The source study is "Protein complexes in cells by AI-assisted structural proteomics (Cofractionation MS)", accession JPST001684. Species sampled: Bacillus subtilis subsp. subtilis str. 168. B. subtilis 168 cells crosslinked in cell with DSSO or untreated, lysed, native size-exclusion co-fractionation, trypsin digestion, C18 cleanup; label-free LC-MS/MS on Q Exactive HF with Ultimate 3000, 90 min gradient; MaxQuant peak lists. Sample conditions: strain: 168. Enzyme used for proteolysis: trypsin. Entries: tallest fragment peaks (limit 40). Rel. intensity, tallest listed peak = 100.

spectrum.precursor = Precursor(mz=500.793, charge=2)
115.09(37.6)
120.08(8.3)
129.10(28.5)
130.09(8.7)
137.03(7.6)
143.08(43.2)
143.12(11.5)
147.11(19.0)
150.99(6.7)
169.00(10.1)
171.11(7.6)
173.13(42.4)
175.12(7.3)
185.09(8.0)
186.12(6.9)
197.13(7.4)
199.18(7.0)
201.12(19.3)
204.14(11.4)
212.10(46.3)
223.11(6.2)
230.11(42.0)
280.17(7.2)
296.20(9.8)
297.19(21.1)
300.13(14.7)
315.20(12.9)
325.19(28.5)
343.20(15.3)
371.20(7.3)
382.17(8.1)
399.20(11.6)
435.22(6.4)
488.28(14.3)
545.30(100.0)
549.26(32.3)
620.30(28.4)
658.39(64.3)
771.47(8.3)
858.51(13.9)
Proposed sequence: AASLIGGANVK (prob. 99%)
Modifications: none | Matched intensity: 73% | Backbone bonds with an ion: 6 of 10 | From protein: Probable ATP-dependent RNA helicase YfmL (yfmL, O34750) | Measured neutral mass: 999.571 Da | Residues whose order the peaks leave open: G7-V10
Ion assignments: a2 at 115.09, y1-H2O at 129.10, y1-NH3 at 130.09, b2 at 143.08, int(IG-CO) at 143.12, y1 at 147.11, int(IG) at 171.11, int(SL-CO) at 173.13, int(SL) at 201.12, b3-H2O at 212.10, b3 at 230.11, int(GGAN) at 300.13, a4 at 315.20, b4-H2O at 325.19, b4 at 343.20, y5 at 488.28, y6 at 545.30, y7 at 658.39, y8 at 771.47, y9 at 858.51